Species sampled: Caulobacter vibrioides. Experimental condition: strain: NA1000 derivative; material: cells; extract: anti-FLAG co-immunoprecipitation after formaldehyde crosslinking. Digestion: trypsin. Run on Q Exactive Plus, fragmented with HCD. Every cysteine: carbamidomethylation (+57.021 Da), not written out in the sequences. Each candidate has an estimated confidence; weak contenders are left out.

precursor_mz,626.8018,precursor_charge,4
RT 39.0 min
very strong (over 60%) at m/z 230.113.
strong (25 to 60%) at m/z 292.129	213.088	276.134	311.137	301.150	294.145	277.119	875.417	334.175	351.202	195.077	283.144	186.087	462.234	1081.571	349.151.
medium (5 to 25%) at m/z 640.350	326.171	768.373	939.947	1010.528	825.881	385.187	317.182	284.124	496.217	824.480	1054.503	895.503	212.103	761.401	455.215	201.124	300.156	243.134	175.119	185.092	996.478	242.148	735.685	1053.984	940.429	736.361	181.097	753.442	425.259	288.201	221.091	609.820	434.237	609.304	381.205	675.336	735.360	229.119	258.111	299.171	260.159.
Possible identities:
#1 TQAPDLEVDGEMHADAALSQHLR | almost certain
Modified residues: none
Precursor mass error: +0.8 ppm
Bond coverage: 19 of 22
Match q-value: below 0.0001
Protein match: NADP-dependent malic enzyme (CCNA_02704, A0A0H3CCV7)
Taxon: Caulobacter vibrioides
Order not fixed by the main ion series: T1-Q2, G10-E11, S19-Q20
Explained peaks: 175.12 is y1; 201.12 is internal-LS; 212.10 is b2-H2O; 213.09 is b2-NH3; 229.12 is internal-DL; 230.11 is b2; 243.13 is internal-LE; 283.14 is b3-H2O; 284.12 is b3-NH3; 288.20 is y2; 299.17 is y8^3; 301.15 is b3; 326.17 is internal-PDL; 425.26 is y3; 455.22 is internal-PDLE; 609.82 is y11^2; 640.35 is y5; 675.34 is y12^2; 735.36 is y20^3; 753.44 is y6; 768.37 is y14^2; 824.48 is y7; 825.88 is y15^2; 875.42 is y16^2; 895.50 is y8; 939.95 is y17^2; 996.48 is y18^2; 1010.53 is y9; 1053.98 is y19^2; 1081.57 is y10